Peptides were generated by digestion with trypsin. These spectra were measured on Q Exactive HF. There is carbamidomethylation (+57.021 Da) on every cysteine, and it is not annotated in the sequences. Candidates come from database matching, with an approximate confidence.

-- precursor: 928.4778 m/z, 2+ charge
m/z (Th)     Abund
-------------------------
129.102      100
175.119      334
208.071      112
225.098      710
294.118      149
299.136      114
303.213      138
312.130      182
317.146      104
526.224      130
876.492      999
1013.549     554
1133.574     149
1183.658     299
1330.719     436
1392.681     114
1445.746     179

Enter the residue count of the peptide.
Its length is 16 residues.

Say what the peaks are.
| m/z | ion |
|---|---|
| 175.119 | y1 +R |
| 303.213 | y2 +K |
| 876.492 | y7 |
| 1013.549 | y8 +H |
| 1183.658 | y10 +GI |
| 1330.719 | y11 +F |
| 1445.746 | y12 +D |
| 225.098 | b2 +SH |
| 312.130 | b3 +S |
| 526.224 | b5 +VD |
| 294.118 | b3-H2O |

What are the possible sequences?
SHSVDFGIHPSLFEKR
Conf.: 99%
Close rivals: none close